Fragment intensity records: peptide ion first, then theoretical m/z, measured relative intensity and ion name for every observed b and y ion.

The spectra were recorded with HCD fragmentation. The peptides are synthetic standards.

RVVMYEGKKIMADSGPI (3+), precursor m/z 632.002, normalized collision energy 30
132.102 20 y(1)
229.155 779 y(2)
286.176 120 y(3)
355.245 40 b(3)
373.208 30 y(4)
486.286 60 b(4)
546.305 40 b(9)++
558.808 20 y(11)++
559.272 30 y(6)
602.847 70 b(10)++
623.329 30 y(12)++
649.349 70 b(5)
668.367 70 b(11)++
703.886 80 b(12)++
761.399 130 b(13)++
778.392 100 b(6)
804.915 110 b(14)++
819.915 60 y(15)++
833.426 999 b(15)++
835.413 30 b(7)
963.508 50 b(8)

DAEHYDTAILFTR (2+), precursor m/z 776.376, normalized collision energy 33
175.119 140 y(1)
187.071 120 b(2)
276.167 70 y(2)
316.114 30 b(3)
366.135 30 b(6)++
423.235 130 y(3)
453.173 460 b(4)
536.319 180 y(4)
616.236 140 b(5)
618.822 689 y(10)++
649.403 120 y(5)
683.344 70 y(11)++
718.862 90 y(12)++
720.440 160 y(6)
731.263 100 b(6)
821.488 410 y(7)
832.311 40 b(7)
903.348 90 b(8)
936.515 779 y(8)
1016.432 70 b(9)
1099.578 999 y(9)
1129.516 50 b(10)
1236.637 140 y(10)
1276.584 20 b(11)
1365.680 20 y(11)

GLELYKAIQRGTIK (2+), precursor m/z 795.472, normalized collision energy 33
147.113 110 y(1)
171.113 579 b(2)
260.197 60 y(2)
300.155 979 b(3)
361.245 20 y(3)
413.239 300 b(4)
418.266 80 y(4)
443.777 10 y(8)++
507.825 160 y(9)++
574.367 100 y(5)
576.303 80 b(5)
586.843 30 b(10)++
589.356 250 y(10)++
645.898 260 y(11)++
665.878 110 b(12)++
702.426 200 y(6)
704.398 20 b(6)
710.420 160 y(12)++
722.420 120 b(13)++
766.962 20 y(13)++
775.435 120 b(7)
815.510 360 y(7)
886.547 999 y(8)
888.519 40 b(8)
1014.642 699 y(9)
1016.578 10 b(9)
1172.679 30 b(10)
1177.705 480 y(10)
1290.789 120 y(11)
1330.748 30 b(12)
1419.832 50 y(12)
1443.832 10 b(13)

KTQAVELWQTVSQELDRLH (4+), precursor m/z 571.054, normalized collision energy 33
156.077 879 y(1)
230.150 30 b(2)
264.661 30 b(5)++
269.161 100 y(2)
327.190 40 y(5)++
329.182 90 b(6)++
358.208 70 b(3)
385.724 10 b(7)++
391.711 30 y(6)++
425.262 250 y(3)
429.246 240 b(4)
455.741 90 y(7)++
478.764 90 b(8)++
499.257 859 y(8)++
504.592 40 y(12)+++
528.314 350 b(5)
540.289 290 y(4)
542.793 20 b(9)++
548.791 400 y(9)++
593.317 30 b(10)++
599.315 889 y(10)++
653.373 340 y(5)
657.357 709 b(6)
663.344 490 y(11)++
709.380 10 b(18)+++
756.384 170 y(12)++
770.441 999 b(7)
782.416 330 y(6)
812.926 30 y(13)++
877.447 30 y(14)++
910.474 120 y(7)
956.520 130 b(8)
997.506 410 y(8)
1084.579 10 b(9)
1096.575 90 y(9)
1197.622 50 y(10)

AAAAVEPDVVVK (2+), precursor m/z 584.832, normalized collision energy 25
143.081 310 b(2)
147.113 40 y(1)
214.119 539 b(3)
246.181 50 y(2)
285.156 579 b(4)
328.703 10 y(6)++
345.250 50 y(3)
384.224 300 b(5)
393.224 20 y(7)++
442.758 140 y(8)++
444.318 30 y(4)
478.277 40 y(9)++
513.267 140 b(6)
513.795 180 y(10)++
549.314 30 y(11)++
559.345 10 y(5)
656.398 809 y(6)
785.440 999 y(7)
884.509 879 y(8)
923.483 20 b(10)
955.546 420 y(9)
1022.552 20 b(11)
1026.583 200 y(10)

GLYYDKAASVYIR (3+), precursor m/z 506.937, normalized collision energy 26
171.113 110 b(2)
175.119 30 y(1)
275.671 20 y(4)++
288.203 40 y(2)
334.176 40 b(3)
451.266 220 y(3)
454.272 80 y(8)++
511.785 120 y(9)++
550.335 70 y(4)
593.317 420 y(10)++
637.367 130 y(5)
674.848 999 y(11)++
708.404 90 y(6)
779.441 110 y(7)
811.398 30 b(7)
882.436 30 b(8)
907.536 20 y(8)
969.468 30 b(9)
1022.563 40 y(9)